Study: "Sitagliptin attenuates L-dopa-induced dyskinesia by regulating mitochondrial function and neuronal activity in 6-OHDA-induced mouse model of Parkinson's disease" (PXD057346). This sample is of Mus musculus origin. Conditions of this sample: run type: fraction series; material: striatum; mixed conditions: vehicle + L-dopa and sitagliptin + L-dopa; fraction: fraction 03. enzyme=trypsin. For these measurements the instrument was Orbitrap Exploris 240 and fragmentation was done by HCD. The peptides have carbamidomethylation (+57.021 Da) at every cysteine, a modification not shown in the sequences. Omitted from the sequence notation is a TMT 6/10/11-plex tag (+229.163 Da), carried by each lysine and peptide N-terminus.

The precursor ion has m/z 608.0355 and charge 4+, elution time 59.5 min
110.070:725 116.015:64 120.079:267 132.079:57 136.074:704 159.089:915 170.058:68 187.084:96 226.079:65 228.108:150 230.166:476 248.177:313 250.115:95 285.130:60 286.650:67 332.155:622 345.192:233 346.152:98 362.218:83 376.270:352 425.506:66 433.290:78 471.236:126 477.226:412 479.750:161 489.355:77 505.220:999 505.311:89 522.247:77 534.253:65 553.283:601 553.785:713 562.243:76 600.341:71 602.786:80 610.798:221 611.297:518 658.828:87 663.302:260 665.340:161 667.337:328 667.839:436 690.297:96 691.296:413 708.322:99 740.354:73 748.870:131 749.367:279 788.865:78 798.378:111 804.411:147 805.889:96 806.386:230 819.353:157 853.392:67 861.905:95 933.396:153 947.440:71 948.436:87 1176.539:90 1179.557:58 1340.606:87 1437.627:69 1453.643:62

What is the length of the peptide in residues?
14 residues.

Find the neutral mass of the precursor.
Take the m/z, subtract 1.00728, multiply what remains by 4, and you get 2428.113 Da.

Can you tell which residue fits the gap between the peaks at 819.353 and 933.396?
That is a gap of 114.043, so it matches asparagine (N) (residue mass 114.043).

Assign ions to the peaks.
y1 +K 376.270 | y2 +E 505.311 | y3 +C 665.340 | y5(2+) +HR 479.750 | y6(2+) +F 553.283 | y7(2+) +D 610.798 | y8(2+) +L 667.337 | y9(2+) +Y 748.870 | y10(2+) +N 805.889 | b1 +N(deam) 345.192 | b2 +C 505.220 | b3 +W 691.296 | b4 +Q 819.353 | b5 +N 933.396 | y4-NH3 804.411 | y5-NH3(2+) 471.236 | y8-NH3(2+) 658.828 | y9-NH3(2+) 740.354 | a2 477.226 | a3 663.302 | internal-FH 285.130 | immonium H 110.070 | immonium F 120.079 | immonium Y 136.074 | immonium W 159.089 | intact tag 230.166 | y6(2+) M+1 553.785 | y8(2+) M+1 667.839

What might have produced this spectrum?
N(deam)CWQNYLDFHRCEK (confidence 99%)

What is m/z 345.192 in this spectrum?
The ion observed at m/z 345.192 is b1. It represents the first residue (N), charge 1+.

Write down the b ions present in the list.
b1, b2, b3, b4 and b5.

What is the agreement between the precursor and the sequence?
The calculated m/z is 608.0437, so the error is -13.5 ppm.

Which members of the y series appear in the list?
y1, y2, y3, y5, y6, y7, y8, y9 and y10.